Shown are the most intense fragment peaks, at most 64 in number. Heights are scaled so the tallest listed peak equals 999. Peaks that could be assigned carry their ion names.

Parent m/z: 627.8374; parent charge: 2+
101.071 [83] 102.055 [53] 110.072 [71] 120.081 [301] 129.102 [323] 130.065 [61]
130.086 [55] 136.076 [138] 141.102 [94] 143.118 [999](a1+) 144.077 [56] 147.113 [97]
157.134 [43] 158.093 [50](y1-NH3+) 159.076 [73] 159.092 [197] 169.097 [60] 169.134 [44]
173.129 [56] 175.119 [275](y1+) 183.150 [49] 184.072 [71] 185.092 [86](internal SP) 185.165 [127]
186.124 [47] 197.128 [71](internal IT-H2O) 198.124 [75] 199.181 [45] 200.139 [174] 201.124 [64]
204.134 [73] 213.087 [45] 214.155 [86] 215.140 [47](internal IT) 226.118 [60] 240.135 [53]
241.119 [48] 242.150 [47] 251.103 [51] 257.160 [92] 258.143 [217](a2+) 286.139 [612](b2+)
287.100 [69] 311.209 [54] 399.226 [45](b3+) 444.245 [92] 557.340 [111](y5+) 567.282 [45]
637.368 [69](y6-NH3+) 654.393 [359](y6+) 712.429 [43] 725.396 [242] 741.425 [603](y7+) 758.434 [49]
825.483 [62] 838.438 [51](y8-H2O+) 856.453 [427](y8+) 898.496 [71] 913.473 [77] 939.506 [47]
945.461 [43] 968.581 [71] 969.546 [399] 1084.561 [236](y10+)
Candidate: [Carbamidomethyl]-LDIDSPPITAR (prob. 0.80) / another sequence or form (prob. 0.20)

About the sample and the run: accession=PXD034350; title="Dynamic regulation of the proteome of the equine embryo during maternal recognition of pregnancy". Organism of origin: Equus caballus. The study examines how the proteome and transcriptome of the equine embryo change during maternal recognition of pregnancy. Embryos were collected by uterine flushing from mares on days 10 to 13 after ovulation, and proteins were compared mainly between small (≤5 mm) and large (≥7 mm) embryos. Recorded for this sample: material: embryo (conceptus). The protease here was trypsin. Run on Q Exactive HF, fragmented with HCD.